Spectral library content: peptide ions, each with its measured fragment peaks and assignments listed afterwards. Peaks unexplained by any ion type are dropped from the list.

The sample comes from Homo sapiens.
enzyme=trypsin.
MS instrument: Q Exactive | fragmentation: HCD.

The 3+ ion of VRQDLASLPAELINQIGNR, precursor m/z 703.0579
  101.071 / 5 imm. Q
  102.055 / 5 imm. E
  120.081 / 31 b2-NH3++
  141.102 / 24 internal PA-CO
  169.097 / 43 internal PA
  173.128 / 11 internal SL-CO
  175.118 / 25 y1
  201.122 / 5 internal SL
  215.138 / 8 internal EL-CO
  243.108 / 13 internal NQ
  243.132 / 7 internal EL
  298.139 / 61 internal PAE
  346.183 / 50 y3
  356.193 / 5 internal INQ
  384.232 / 5 b3
  411.223 / 22 internal LPAE
  433.247 / 5 b8-H2O++
  442.243 / 5 y4-NH3
  459.266 / 24 y4
  499.264 / 20 b4
  520.287 / 12 y9-NH3++
  587.324 / 19 y5
  612.342 / 11 b5
  683.372 / 13 b6
  684.342 / 16 y6-NH3
  701.367 / 84 y6
  742.414 / 5 a7
  748.405 / 20 y14++
  752.399 / 33 b7-H2O
  770.414 / 52 b7
  797.417 / 4 y7-NH3
  814.451 / 54 y7
  855.505 / 45 a8
  865.479 / 9 b8-H2O
  866.463 / 5 b8-NH3
  883.497 / 100 b8
  927.537 / 28 y8
  962.540 / 15 b9-H2O
  1051.590 / 5 b10
  1056.573 / 29 y9
  1110.571 / 4 y10-NH3
  1127.619 / 18 y10
  1152.630 / 5 a11
  1180.629 / 35 b11
  1224.669 / 37 y11
Est. probability: 99%